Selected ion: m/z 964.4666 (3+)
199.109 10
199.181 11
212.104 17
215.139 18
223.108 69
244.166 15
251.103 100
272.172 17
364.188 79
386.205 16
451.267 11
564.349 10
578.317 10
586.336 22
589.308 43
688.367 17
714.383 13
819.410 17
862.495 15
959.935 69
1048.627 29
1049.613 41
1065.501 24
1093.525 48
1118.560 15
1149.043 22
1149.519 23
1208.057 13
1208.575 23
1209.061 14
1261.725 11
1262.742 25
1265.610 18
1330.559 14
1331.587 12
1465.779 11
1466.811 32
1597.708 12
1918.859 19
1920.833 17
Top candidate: SYILTQGPLPNT(-h2o)CCHFWLM(ox)VWQQK - 20%; else SYILTQGPLP(ox)NT(-h2o)CCHFWLMVWQQK - 5%; else SYILTQGPLPNT(-h2o)CCHFW(ox)LMVWQQK - 5%; else something unlisted - 70%
Localization is not certain.
Observed mass: 2890.378 Da
Marked peaks, taking the likeliest candidate: {"internal-PN": 212.104, "internal-LT": 215.139, "a2": 223.108, "b2": 251.103, "b3": 364.188, "y3-NH3": 386.205, "b5": 578.317, "y4": 589.308, "y5": 688.367, "y15²⁺": 959.935, "y18²⁺": 1093.525, "y19-NH3²⁺": 1149.043, "y20²⁺": 1208.057, "y15": 1918.859}

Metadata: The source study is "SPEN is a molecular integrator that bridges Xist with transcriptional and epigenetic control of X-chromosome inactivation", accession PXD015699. The sample was taken from Mus musculus. The sample: material: nuclear extract; extract: GFP-trap immunoprecipitate. Proteins were proteolysed with trypsin. The mass spectrometer used was Q Exactive HF-X, with HCD as the fragmentation method.